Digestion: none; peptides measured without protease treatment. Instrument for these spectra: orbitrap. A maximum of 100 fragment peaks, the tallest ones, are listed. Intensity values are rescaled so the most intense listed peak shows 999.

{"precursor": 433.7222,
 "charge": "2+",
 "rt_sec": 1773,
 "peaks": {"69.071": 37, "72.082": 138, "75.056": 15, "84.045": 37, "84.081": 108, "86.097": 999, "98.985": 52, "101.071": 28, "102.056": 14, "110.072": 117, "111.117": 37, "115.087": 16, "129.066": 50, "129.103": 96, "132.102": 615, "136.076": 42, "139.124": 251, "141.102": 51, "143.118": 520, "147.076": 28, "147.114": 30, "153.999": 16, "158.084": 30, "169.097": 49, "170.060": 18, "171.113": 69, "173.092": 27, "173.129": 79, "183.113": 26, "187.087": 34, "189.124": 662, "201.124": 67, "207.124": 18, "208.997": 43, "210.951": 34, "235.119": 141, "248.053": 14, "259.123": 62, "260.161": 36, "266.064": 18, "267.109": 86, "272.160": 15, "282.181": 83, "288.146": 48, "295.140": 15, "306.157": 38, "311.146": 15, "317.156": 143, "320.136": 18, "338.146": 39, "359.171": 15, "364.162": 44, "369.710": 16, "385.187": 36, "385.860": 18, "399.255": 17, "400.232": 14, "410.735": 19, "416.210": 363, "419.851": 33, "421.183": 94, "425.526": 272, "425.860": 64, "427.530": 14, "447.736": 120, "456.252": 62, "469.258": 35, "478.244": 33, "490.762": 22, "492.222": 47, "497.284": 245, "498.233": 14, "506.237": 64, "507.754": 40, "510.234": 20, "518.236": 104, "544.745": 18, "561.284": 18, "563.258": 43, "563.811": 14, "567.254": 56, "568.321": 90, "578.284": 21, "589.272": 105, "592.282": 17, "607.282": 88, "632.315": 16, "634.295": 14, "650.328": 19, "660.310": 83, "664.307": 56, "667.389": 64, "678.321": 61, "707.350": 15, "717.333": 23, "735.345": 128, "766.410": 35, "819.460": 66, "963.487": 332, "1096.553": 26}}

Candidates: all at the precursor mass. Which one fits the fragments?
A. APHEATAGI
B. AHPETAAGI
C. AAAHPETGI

A - APHEATAGI. The b and y ions that match come to 10 for A, 8 for B and 4 for C.

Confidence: very high
Peak identities:
E-H2O immonium: 84.05
L/I immonium: 86.10
E immonium: 102.06
H immonium: 110.07
y1: 132.10
a2: 141.10
b2: 169.10
y2-H2O: 171.11
y2: 189.12
y3: 260.16
b3-H2O: 288.15
b6-H2O++: 295.14
b3: 306.16
int HEA-H2O: 320.14
int HEA: 338.15
b8-H2O++: 359.17
int PHE: 364.16
a5: 478.24
b5: 506.24
y6: 561.28
b6-H2O: 589.27
b6: 607.28
a7: 650.33
b7-H2O: 660.31
b7: 678.32
a8: 707.35
b8-H2O: 717.33
b8: 735.35